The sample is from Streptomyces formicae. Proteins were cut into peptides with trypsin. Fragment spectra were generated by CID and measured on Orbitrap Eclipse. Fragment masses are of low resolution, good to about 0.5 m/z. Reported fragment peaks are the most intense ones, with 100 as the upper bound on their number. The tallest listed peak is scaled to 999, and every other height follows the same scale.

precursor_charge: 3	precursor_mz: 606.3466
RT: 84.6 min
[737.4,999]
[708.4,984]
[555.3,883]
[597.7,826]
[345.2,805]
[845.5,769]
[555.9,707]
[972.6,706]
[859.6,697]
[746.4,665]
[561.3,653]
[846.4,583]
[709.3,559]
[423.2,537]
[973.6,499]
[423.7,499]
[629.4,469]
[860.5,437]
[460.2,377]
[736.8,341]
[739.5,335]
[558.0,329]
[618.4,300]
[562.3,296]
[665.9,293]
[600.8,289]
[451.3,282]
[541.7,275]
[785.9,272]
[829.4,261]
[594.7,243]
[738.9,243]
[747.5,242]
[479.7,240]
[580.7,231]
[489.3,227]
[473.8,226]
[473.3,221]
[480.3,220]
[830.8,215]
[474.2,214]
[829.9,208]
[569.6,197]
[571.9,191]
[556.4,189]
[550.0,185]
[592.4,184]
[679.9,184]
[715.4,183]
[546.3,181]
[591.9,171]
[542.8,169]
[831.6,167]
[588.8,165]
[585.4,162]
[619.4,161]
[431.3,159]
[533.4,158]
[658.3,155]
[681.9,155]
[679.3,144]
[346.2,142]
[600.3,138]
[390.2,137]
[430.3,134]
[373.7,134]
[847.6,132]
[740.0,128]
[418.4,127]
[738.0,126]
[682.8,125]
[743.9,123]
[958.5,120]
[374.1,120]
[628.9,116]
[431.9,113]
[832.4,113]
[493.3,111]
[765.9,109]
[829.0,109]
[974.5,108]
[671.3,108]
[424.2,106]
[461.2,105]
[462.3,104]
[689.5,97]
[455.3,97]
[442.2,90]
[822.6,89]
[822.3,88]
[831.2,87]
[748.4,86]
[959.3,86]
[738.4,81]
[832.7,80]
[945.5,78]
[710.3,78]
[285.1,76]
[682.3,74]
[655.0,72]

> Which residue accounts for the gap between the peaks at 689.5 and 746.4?
Difference 56.9, in line with glycine (G) (residue mass 57.0).

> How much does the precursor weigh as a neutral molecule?
Evaluating 3 × (m/z − 1.00728) gives 1816.018 Da.

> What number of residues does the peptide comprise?
Its length is 14 residues.

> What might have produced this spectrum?
[TMTpro]-LAEAGLLHFTDGLR (99%)

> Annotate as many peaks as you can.
- y3 +GLR, 345.2
- y4 +D, 460.2
- y5 +T, 561.3
- y6 +F, 708.4
- y7 +H, 845.5
- y7 2+, 423.2
- y8 +L, 958.5
- b1 +[TMTpro]-L, 418.4
- b2 +A, 489.3
- b3 +E, 618.4
- b4 +A, 689.5
- b5 +G, 746.4
- b6 +L, 859.6
- b7 +L, 972.6
- b8 2+ +H, 555.3
- b9 2+ +F, 628.9
- b11 2+ +TD, 737.4
- y4-H2O, 442.2
- y4 13C, 461.2
- y5 13C, 562.3
- b3 13C, 619.4
- y6 13C, 709.3
- b5 13C, 747.5
- b6 13C, 860.5
- y8 13C, 959.3
- b7 13C, 973.6

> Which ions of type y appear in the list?
y3, y4, y5, y6, y7 and y8.

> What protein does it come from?
Putative glycosyltransferase (KY5_4995c, A0A291QEX9), residues 170 to 183.